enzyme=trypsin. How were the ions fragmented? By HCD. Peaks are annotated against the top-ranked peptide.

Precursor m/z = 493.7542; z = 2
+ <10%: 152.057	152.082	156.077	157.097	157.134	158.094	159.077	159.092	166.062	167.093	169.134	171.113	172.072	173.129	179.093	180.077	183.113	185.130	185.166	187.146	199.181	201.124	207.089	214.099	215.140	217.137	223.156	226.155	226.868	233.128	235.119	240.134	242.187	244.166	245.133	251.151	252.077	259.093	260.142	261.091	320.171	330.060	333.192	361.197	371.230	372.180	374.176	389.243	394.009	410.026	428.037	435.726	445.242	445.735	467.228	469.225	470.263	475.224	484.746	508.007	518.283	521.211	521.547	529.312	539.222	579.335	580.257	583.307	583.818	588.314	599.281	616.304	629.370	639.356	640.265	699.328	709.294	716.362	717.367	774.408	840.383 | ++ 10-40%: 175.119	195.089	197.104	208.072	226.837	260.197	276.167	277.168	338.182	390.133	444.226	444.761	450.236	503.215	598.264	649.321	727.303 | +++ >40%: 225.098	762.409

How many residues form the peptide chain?
8 residues long.

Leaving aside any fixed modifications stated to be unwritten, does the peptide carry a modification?
No reportable modification.

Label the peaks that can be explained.
260.20 y2, 389.24 y3, 518.28 y4, 649.32 y5, 762.41 y6, 450.24 y7²⁺, 225.10 b2, 338.18 b3, 469.23 b4, 235.12 b4²⁺, 598.26 b5, 727.30 b6, 840.38 b7, 242.19 y2-H2O, 371.23 y3-H2O, 207.09 b2-H2O, 320.17 b3-H2O, 580.26 b5-H2O, 709.29 b6-H2O, 197.10 a2, 484.75 precursor-H2O²⁺, 217.14 internal LM-CO, 223.16 internal HL-CO, 245.13 internal LM, 251.15 internal HL, 259.09 internal EE, 261.09 internal ME, 372.18 internal EEL, 374.18 internal LME, 390.13 internal MEE, 503.22 internal LMEE

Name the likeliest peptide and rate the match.
SHLMEELK
Confidence: 0.99
Could also be: nothing close

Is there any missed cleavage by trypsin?
No.

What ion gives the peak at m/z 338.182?
The peak at m/z 338.182 is assigned to b3, which represents the first 3 residues (SHL), charge 1+.